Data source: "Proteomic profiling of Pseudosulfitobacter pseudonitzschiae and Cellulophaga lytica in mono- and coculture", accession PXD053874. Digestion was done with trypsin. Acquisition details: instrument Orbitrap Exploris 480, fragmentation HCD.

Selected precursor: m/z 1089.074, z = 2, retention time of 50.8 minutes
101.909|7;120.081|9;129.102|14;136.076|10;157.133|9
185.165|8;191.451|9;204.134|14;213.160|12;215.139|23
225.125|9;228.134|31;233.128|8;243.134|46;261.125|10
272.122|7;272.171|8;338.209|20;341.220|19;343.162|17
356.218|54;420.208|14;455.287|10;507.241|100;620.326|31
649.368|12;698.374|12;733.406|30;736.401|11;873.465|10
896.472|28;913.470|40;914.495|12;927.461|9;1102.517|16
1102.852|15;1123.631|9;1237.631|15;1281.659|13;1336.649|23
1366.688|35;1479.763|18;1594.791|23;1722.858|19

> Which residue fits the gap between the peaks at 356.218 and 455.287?
The match is valine (V): gap 99.069, residue mass 99.068.

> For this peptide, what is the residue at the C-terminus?
K (lysine).

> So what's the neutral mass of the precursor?
2176.133 Da, found by subtracting 1.00728 from the m/z and multiplying the difference by 2.

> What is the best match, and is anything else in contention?
EIIVQDIENNLYLISTDGK
Chance of being right: 99%
Runners-up: none in contention

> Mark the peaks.
y_1-H2O	129.102
imm. Y	136.076
internal IV-CO	185.165
y_2	204.134
internal IV	213.160
a_2	215.139
b_2-H2O	225.125
internal VQ	228.134
b_2	243.134
b_3-H2O	338.209
internal IVQ	341.220
internal VQD	343.162
b_3	356.218
y_4	420.208
b_4	455.287
y_5	507.241
y_6	620.326
b_6	698.374
y_7	733.406
y_8	896.472
y_11	1237.631
b_11	1281.659
y_12	1366.688
y_13	1479.763
y_14	1594.791
y_15	1722.858